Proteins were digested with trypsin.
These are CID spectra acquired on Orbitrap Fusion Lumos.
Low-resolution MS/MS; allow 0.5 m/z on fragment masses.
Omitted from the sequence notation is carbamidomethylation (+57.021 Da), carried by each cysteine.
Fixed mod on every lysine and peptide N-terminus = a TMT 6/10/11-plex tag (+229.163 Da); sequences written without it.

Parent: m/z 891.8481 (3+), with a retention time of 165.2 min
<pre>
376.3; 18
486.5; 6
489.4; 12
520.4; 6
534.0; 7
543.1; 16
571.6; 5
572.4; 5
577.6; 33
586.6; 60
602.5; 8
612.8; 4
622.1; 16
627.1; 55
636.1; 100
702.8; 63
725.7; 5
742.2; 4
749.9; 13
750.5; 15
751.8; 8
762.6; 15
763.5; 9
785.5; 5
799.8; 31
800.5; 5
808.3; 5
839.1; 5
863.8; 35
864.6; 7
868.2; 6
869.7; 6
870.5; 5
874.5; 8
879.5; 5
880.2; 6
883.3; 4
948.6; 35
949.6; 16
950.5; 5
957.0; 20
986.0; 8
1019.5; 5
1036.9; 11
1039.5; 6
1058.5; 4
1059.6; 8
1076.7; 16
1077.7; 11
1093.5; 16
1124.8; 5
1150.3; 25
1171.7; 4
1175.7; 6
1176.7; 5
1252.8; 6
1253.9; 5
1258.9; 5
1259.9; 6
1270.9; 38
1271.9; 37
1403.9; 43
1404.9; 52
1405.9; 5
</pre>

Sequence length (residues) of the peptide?
Its length is 18 residues.

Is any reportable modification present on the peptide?
No, nothing to report.

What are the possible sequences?
- KEGPTLSVPMVQGECLLK - 0.99

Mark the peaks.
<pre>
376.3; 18 y1
486.5; 6 b5^2
489.4; 12 y2
520.4; 6 ?
534.0; 7 ?
543.1; 16 b6^2
571.6; 5 ?
572.4; 5 ?
577.6; 33 ?
586.6; 60 b7^2
602.5; 8 y3
612.8; 4 ?
622.1; 16 ?
627.1; 55 ?
636.1; 100 b8^2
702.8; 63 y10^2
725.7; 5 ?
742.2; 4 ?
749.9; 13 b10^2
750.5; 15 ?
751.8; 8 ?
762.6; 15 y4
763.5; 9 y4 13C
785.5; 5 ?
799.8; 31 b11^2
800.5; 5 ?
808.3; 5 ?
839.1; 5 ?
863.8; 35 b12^2
864.6; 7 ?
868.2; 6 ?
869.7; 6 ?
870.5; 5 ?
874.5; 8 y5-NH3
879.5; 5 ?
880.2; 6 ?
883.3; 4 ?
948.6; 35 y6
949.6; 16 y6 13C
950.5; 5 ?
957.0; 20 b14^2
986.0; 8 ?
1019.5; 5 ?
1036.9; 11 b15^2
1039.5; 6 ?
1058.5; 4 ?
1059.6; 8 ?
1076.7; 16 y7
1077.7; 11 y7 13C
1093.5; 16 b16^2
1124.8; 5 ?
1150.3; 25 ?
1171.7; 4 b7
1175.7; 6 y8
1176.7; 5 y8 13C
1252.8; 6 b8-H2O
1253.9; 5 ?
1258.9; 5 ?
1259.9; 6 ?
1270.9; 38 b8
1271.9; 37 b8 13C
1403.9; 43 y10
1404.9; 52 ?
1405.9; 5 ?
</pre>

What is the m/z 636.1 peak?
m/z 636.1 is labelled b8^2, which refers to the first 8 residues (KEGPTLSV), charge 2+.